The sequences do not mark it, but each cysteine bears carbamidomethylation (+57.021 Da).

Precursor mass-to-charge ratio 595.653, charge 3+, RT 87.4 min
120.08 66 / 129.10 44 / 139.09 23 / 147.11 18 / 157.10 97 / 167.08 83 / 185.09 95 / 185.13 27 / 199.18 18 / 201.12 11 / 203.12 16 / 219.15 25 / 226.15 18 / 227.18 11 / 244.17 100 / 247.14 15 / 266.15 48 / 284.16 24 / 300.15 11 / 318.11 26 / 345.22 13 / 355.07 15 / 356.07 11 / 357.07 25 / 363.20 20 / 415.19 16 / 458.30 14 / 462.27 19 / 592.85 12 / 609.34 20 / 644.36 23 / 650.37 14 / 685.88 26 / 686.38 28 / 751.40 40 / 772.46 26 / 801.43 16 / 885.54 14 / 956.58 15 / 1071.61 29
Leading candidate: [Delta:H(2)C(2)]-ASVMADIDALKADITPK
Match confidence: 90%
Mods: an acetaldehyde adduct on the N-terminus | Calculated mass: 1783.9390 Da | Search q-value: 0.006 | From protein: Apolipoprotein A-I (LOC127362115, A0A8P4GDQ8)
Matched peaks:
  244.17 y2
  157.10 a2
  185.09 b2
  167.08 b2-H2O
  266.15 b3-H2O
  129.10 y1-H2O
  751.40 y14^2+
  1071.61 y10
  686.38 y13^2+ isotope
  185.13 AL internal
  685.88 y13^2+
  772.46 y7
  318.11 MAD internal
  284.16 b3
  644.36 y6
  147.11 y1
  226.15 y2-H2O
  956.58 y9
  650.37 y12^2+
  885.54 y8
  458.30 y4
  345.22 y3
  592.85 y11^2+
  300.15 ADI internal

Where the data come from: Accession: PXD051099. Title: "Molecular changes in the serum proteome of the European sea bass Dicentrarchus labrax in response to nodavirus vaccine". Sample origin: Dicentrarchus labrax. Sample conditions: material: blood serum. Enzyme used for proteolysis: trypsin. Source instrument: Orbitrap Exploris 480.